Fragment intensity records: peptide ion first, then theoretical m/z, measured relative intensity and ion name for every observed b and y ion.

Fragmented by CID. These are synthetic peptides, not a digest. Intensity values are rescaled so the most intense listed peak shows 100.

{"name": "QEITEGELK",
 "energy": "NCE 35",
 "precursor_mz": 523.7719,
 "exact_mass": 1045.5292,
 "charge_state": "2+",
 "m_z": [446.261,676.351,575.304,260.197,395.221,789.435],
 "i": [100,100,55,27,27,27],
 "ann": ["y4","y6","y5","y2","y7++","y7"]}

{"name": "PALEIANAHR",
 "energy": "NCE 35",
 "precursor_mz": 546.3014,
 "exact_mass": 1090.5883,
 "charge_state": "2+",
 "m_z": [524.308,568.295,681.379,462.257,497.258,810.422,411.224,923.506,282.181,917.484,383.215,459.246,595.345,312.178,169.097,780.425,175.119,709.388,994.543,341.193,284.651,405.714],
 "i": [100,91,90,85,78,60,56,35,25,25,24,21,17,16,15,10,9,9,8,5,3,3],
 "ann": ["b5","y5","y6","y8++","y4","y7","b4","y8","b3","b9","y3","b9++","b6","y2","b2","b8","y1","b7","y9","y6++","y5++","y7++"]}

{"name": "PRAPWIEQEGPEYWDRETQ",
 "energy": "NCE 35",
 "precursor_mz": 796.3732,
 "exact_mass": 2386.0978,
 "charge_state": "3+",
 "m_z": [978.516,1121.022,1070.498,777.373,834.374,612.270,721.414,1107.558,997.437,554.283,648.295,582.793,850.457,1164.580,870.412,695.841,927.926,1223.533,1280.554,640.781,769.331,608.330,631.320,533.268,705.302,489.761,833.853,1005.977,1031.961,1409.597,890.395,1067.479,417.691,425.732,499.222,1126.480,248.124,254.161,325.198,563.744,983.434,1390.675,1537.655,304.669,361.211],
 "i": [100,89,81,56,56,51,42,37,34,33,33,32,30,26,25,23,23,23,23,22,21,15,15,14,12,10,10,10,10,7,5,5,4,4,4,4,3,3,3,3,3,3,3,1,1],
 "ann": ["b8","b18++","b17++","b13++","y6","y9++","b6","b9","y7","b9++","y5","b10++","b7","b10","b14++","b12++","b15++","y9","y10","y10++","y12++","b5","b11++","y4","y11++","b8++","y13++","b16++","y16++","y11","y14++","y17++","y6++","b7++","y7++","y8","y2","b2","b3","y8++","y15++","b12","y12","b5++","b6++"]}

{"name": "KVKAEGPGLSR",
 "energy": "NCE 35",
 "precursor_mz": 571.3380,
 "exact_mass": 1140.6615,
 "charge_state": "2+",
 "m_z": [457.756,786.410,507.291,586.331,914.505,715.373,556.345,529.309,228.171,356.266,1013.574,427.303,613.367,440.766,880.525,967.557,175.119,262.151,393.709,484.282],
 "i": [100,65,58,54,34,32,30,22,9,8,8,6,6,4,4,4,3,3,3,2],
 "ann": ["y9++","y8","y10++","y6","y9","y7","b5","y5","b2","b3","y10","b4","b6","b9++","b9","b10","y1","y2","y8++","b10++"]}

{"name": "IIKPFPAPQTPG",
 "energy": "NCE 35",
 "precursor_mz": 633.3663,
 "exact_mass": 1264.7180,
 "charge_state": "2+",
 "m_z": [911.462,1093.641,595.850,767.481,499.251,1039.557,547.324,667.341,599.392,520.282,992.593,355.270,576.824,227.175,864.534,274.140,432.771,570.288,496.800,814.409,402.198,452.323,696.444],
 "i": [100,43,40,37,27,25,22,19,18,13,12,9,9,6,6,5,5,4,3,3,2,2,2],
 "ann": ["y9","b10","b11++","b7","y5","y10","b10++","y7","b5","y10++","b9","b3","y11++","b2","b8","y3","b8++","y6","b9++","y8","y4","b4","b6"]}

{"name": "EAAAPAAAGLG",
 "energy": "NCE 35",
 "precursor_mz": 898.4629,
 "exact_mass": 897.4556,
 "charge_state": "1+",
 "m_z": [823.431,556.309,653.325,710.347,582.288,627.346,511.251,698.383,440.214],
 "i": [100,28,21,13,8,7,3,3,1],
 "ann": ["b10","y7","b8","b9","b7","y8","b6","y9","b5"]}